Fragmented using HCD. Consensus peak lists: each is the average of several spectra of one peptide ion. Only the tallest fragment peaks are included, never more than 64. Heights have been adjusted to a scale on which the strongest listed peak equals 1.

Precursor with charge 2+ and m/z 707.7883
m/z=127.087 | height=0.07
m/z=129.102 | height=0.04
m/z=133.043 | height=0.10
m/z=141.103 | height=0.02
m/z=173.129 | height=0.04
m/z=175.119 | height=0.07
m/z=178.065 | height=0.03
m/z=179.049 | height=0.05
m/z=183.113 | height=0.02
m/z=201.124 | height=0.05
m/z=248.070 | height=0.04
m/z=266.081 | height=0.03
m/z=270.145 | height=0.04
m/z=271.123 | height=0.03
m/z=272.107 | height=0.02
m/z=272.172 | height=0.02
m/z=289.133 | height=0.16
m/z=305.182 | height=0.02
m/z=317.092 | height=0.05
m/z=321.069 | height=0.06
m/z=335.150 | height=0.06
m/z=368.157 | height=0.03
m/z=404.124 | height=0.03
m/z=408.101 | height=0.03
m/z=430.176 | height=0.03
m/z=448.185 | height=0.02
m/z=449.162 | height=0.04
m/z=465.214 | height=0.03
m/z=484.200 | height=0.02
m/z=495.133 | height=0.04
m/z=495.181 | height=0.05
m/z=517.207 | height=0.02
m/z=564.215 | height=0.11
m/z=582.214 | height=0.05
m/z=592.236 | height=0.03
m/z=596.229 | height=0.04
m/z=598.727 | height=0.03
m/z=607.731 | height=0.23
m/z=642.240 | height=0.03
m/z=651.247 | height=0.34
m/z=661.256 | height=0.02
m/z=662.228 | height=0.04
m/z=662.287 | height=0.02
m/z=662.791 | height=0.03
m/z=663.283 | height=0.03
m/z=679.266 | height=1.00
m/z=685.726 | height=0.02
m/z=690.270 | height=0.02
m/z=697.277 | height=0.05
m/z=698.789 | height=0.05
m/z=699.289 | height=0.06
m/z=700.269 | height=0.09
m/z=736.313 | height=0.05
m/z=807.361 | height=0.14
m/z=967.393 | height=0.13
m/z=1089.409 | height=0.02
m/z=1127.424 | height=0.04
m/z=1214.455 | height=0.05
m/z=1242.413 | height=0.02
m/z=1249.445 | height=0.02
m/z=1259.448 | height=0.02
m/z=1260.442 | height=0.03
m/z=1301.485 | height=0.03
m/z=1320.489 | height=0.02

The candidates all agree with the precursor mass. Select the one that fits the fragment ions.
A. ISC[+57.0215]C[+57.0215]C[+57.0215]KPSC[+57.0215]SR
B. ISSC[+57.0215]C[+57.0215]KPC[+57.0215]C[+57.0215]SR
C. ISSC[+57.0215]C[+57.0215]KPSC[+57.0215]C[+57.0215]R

Choose C, ISSC[+57.0215]C[+57.0215]KPSC[+57.0215]C[+57.0215]R. Totals of matched b and y ions: 6 for A, 15 for B and 17 for C.

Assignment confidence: secure
Fragment annotation:
y1 175.12
y2 335.15
y3 495.18
y4 582.21
y5 679.27
y6 807.36
y7 967.39
y7++ 484.20
y8 1127.42
y8++ 564.22
y9 1214.46
y9++ 607.73
y10 1301.49
y10++ 651.25
b2 201.12
b4 448.19
b6 736.31
y5-H2O 661.26
y9-H2O++ 598.73
y10-H2O++ 642.24
b2-H2O 183.11
b3-H2O 270.15
b4-H2O 430.18
a2 173.13
parent-H2O++ 698.79
int(SC[+57.0215]) 248.07
int(C[+57.0215]K) 289.13
int(C[+57.0215]C[+57.0215]) 321.07
int(SC[+57.0215]C[+57.0215]) 408.10
int(C[+57.0215]C[+57.0215]K) 449.16
int(SSC[+57.0215]C[+57.0215]) 495.13
C(cam) immonium 133.04
parent-H2O++ isotope 699.29